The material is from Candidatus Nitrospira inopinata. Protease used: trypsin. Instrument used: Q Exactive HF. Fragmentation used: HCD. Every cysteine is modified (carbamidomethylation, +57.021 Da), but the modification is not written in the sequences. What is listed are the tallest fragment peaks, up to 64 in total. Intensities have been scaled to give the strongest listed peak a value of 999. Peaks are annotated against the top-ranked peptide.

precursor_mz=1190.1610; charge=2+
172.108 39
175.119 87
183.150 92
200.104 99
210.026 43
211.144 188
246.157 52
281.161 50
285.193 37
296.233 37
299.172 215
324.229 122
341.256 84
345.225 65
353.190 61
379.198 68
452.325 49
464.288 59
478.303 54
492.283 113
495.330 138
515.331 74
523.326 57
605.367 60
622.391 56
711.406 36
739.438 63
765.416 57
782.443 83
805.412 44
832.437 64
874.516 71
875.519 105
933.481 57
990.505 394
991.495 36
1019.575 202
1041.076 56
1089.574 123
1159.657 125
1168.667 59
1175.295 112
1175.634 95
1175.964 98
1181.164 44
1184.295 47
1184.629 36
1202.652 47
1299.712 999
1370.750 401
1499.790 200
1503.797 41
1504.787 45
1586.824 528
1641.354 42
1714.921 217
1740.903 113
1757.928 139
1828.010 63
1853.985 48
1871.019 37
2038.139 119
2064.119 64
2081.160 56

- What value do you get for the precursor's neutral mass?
  Multiplying (m/z − 1.00728) by 2 gives a neutral mass of 2378.307 Da.

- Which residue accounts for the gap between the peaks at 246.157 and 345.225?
  A difference of 99.068 is observed; it matches valine (V), residue mass 99.068.

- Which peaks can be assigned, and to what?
  175.119 [y1], 246.157 [y2], 345.225 [y3], 515.331 [y5], 832.437 [y8], 933.481 [y9], 990.505 [y10], 1089.574 [y11], 1202.652 [y12], 1299.712 [y13], 1370.750 [y14], 1499.790 [y15], 1586.824 [y16], 1757.928 [y17], 1871.019 [y18], 2081.160 [y20], 1041.076 [y20^2], 200.104 [b2], 299.172 [b3], 622.391 [b6], 1740.903 [y17-NH3], 1853.985 [y18-NH3], 2064.119 [y20-NH3], 281.161 [b3-H2O], 379.198 [b4-NH3], 492.283 [b5-NH3], 605.367 [b6-NH3], 1159.657 [b11-H2O], 172.108 [a2], 1181.164 [prec-H2O^2], 183.150 [int(PL-CO)], 211.144 [int(PL)], 285.193 [int(IK(+43.01))], 324.229 [int(PLI)], 495.330 [int(PLIK(+43.01))], 711.406 [int(PLIK(+43.01)SE)]

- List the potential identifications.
  QAVPLIK(+43.01)SEAPLVGTGMEAVVAR (probable, 90%)